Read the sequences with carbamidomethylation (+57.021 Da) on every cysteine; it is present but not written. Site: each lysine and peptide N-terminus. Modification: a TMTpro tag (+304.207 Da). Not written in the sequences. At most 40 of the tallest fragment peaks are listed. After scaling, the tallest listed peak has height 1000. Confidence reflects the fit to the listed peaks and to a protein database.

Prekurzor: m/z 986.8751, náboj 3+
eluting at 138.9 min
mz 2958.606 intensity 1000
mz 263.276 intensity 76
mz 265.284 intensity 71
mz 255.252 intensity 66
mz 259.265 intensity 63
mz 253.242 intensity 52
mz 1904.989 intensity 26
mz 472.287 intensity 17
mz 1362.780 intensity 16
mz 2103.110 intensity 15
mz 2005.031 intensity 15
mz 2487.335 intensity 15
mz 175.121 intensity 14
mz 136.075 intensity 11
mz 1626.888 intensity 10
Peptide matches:
  LKPNEGDTYYDVVAVVDPVTR 90%
Elemental formula: C121[13C]14H214N28[15N]4O41; Monoisotopic mass: 2957.5995 Da; Error: +1.3 ppm; Matched intensity: 77%; Bond coverage: 6 of 20
What each peak is: y1 175.121, y4 472.287, b7 1362.780, b9 1626.888, b11 1904.989, b13 2103.110, b17 2487.335, precursor 2958.606, immonium Y 136.075

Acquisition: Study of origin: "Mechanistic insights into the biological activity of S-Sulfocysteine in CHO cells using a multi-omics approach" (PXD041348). This one is from Cricetulus griseus. enzyme=trypsin. Measurements were performed with timsTOF Pro as the instrument.